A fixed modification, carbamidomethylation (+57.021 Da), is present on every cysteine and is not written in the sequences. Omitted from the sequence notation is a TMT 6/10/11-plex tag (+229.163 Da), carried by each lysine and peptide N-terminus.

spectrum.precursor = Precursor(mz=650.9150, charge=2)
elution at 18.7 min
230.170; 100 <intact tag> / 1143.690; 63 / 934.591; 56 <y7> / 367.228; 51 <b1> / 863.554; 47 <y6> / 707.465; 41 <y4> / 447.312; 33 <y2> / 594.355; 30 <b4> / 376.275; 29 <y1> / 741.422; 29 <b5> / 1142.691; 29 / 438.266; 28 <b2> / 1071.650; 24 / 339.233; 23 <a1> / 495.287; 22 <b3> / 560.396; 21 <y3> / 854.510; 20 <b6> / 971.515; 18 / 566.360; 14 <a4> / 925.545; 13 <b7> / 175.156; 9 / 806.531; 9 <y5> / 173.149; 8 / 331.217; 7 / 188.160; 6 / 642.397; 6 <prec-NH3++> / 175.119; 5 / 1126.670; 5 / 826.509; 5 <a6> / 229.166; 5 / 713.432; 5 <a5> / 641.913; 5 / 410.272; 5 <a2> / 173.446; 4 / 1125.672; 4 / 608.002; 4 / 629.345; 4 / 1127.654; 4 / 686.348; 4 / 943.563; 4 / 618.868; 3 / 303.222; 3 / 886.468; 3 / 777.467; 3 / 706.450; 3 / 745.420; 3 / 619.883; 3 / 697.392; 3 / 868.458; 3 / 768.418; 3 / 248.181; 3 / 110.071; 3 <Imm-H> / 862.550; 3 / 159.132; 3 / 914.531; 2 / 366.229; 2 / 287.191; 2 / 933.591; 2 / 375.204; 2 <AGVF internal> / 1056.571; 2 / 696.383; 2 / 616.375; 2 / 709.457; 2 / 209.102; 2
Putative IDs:
  HAGVFIAK - 90%
Chemical formula: C56[13C]8H103N13[15N]2O13
Calculated mass: 1299.8069 Da
Mass error: +6.6 ppm
Cleavages seen: 7 of 7
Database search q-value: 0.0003

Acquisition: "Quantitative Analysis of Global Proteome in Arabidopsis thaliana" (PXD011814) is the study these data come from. Organism of origin: Arabidopsis thaliana. Experimental condition: material: seedling. For digestion, trypsin was used. These are HCD spectra acquired on Q Exactive.